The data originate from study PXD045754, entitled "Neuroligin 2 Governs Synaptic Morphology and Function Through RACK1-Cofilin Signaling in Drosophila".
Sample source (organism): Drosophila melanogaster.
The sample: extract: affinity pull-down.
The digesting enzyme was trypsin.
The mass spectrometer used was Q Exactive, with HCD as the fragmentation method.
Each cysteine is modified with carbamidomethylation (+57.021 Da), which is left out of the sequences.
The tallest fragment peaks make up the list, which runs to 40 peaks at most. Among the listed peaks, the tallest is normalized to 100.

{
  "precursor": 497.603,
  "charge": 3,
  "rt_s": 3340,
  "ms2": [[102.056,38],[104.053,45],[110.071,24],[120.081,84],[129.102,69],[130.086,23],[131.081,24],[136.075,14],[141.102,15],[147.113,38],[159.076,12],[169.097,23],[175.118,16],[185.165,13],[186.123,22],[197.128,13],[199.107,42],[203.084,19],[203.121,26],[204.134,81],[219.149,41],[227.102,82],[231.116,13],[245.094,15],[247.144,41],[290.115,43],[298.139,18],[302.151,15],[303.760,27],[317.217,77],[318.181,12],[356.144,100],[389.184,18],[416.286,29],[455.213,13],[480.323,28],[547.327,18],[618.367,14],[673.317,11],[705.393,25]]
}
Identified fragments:
102.056 → imm(E)
104.053 → imm(M)
120.081 → imm(F)
129.102 → y1-H2O+
130.086 → y1-NH3+
131.081 → internal-SA-CO
141.102 → internal-AP-CO
147.113 → y1+
159.076 → internal-SA
169.097 → internal-AP
186.123 → y2-H2O+
199.107 → internal-PE-CO
203.084 → internal-AM
203.121 → internal-MV-CO
204.134 → y2+
219.149 → a2+
227.102 → internal-PE
231.116 → internal-MV
247.144 → b2+
290.115 → internal-SAM
298.139 → internal-APE
302.151 → internal-AMV
317.217 → y3+
318.181 → b3+
356.144 → internal-PEE
389.184 → internal-SAMV
416.286 → y4+
547.327 → y5+
618.367 → y6+
673.317 → b6+
705.393 → y7+
Call: VFAPEEISAMVLGK
Est. probability: 99%
Alternative assignments: none in contention
Mods: none; Calculated mass: 1489.7851 Da; Protein: Endoplasmic reticulum chaperone BiP (Hsc70-3, P29844); Protein positions: 139-152; Protein's organism: Drosophila melanogaster; Residues whose order the peaks leave open: V1-F2, P4-E6